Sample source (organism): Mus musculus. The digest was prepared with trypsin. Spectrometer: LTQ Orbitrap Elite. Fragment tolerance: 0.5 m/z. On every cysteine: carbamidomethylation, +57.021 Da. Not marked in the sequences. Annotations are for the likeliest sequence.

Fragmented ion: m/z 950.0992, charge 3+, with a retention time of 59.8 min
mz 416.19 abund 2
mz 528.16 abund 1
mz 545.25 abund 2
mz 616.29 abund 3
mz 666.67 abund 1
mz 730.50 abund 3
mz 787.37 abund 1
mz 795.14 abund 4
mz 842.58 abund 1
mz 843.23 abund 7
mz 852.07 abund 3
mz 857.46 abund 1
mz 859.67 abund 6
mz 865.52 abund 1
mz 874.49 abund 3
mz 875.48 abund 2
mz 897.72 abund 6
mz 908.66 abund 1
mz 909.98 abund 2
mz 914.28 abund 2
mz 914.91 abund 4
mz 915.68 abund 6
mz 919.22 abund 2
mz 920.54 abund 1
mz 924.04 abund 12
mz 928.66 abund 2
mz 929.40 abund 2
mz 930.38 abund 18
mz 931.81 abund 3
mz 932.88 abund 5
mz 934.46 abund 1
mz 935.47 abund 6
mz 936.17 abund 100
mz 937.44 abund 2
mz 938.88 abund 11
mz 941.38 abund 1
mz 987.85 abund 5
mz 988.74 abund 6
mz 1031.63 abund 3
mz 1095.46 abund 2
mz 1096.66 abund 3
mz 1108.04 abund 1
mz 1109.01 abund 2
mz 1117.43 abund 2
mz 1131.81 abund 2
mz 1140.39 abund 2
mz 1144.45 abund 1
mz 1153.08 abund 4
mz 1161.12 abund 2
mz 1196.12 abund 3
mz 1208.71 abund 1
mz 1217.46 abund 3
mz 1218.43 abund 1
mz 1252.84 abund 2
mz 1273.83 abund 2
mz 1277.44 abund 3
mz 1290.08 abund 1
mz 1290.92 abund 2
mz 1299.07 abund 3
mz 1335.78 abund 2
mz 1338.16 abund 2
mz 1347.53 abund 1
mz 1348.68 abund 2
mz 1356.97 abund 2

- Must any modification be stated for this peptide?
  Modified: yes (carbamylation on K17).

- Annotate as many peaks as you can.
  545.25 = y4 | 616.29 = y5 | 730.50 = b11++ | 795.14 = b12++ | 874.49 = y7 | 875.48 = y7 M+1 | 987.85 = b15++ | 1031.63 = b16++

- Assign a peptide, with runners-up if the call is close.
  1) HDCDLLREQYEEEQESK(carb)AELQR (90%)

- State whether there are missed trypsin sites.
  1, after R7.

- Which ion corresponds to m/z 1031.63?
  What appears at m/z 1031.63 is b16++, namely the first 16 residues (HDCDLLREQYEEEQES), charge 2+.

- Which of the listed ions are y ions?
  y4, y5 and y7.